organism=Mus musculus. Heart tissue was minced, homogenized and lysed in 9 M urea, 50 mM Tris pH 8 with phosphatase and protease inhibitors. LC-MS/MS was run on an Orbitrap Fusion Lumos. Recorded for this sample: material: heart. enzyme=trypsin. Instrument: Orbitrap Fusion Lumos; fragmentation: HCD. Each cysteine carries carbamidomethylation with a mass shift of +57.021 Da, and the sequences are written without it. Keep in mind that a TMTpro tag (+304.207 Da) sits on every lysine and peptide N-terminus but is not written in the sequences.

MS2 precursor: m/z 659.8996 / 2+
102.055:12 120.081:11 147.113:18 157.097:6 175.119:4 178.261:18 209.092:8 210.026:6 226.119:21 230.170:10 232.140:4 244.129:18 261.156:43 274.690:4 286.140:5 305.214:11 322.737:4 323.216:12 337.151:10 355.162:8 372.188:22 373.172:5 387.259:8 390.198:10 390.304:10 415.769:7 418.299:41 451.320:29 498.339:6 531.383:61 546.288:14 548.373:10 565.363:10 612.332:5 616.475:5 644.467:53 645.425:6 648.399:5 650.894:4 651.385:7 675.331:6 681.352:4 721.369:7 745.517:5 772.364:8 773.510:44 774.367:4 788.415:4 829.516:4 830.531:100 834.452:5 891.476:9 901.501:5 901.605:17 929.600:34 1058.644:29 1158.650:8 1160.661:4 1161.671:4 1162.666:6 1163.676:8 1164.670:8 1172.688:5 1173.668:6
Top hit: LLLELEER
Match probability: 0.95
Modified residues: only the fixed ones; Monoisotopic mass: 1317.7829 Da; Error: +1.4 ppm
Peaks accounted for:
102.055 12 imm. E
120.081 11 unknown
147.113 18 unknown
157.097 6 unknown
175.119 4 y1
178.261 18 unknown
209.092 8 unknown
210.026 6 unknown
226.119 21 unknown
230.170 10 unknown
232.140 4 unknown
244.129 18 unknown
261.156 43 unknown
274.690 4 unknown
286.140 5 unknown
305.214 11 tag ion
322.737 4 unknown
323.216 12 unknown
337.151 10 unknown
355.162 8 unknown
372.188 22 unknown
373.172 5 unknown
387.259 8 unknown
390.198 10 unknown
390.304 10 a1
415.769 7 unknown
418.299 41 b1
451.320 29 unknown
498.339 6 unknown
531.383 61 b2
546.288 14 y4
548.373 10 unknown
565.363 10 unknown
612.332 5 unknown
616.475 5 a3
644.467 53 b3
645.425 6 unknown
648.399 5 unknown
650.894 4 parent-H2O++
651.385 7 parent-NH3++
675.331 6 y5
681.352 4 unknown
721.369 7 unknown
745.517 5 a4
772.364 8 unknown
773.510 44 b4
774.367 4 unknown
788.415 4 y6
829.516 4 unknown
830.531 100 unknown
834.452 5 unknown
891.476 9 unknown
901.501 5 y7
901.605 17 unknown
929.600 34 unknown
1058.644 29 unknown
1158.650 8 unknown
1160.661 4 unknown
1161.671 4 unknown
1162.666 6 unknown
1163.676 8 unknown
1164.670 8 unknown
1172.688 5 unknown
1173.668 6 unknown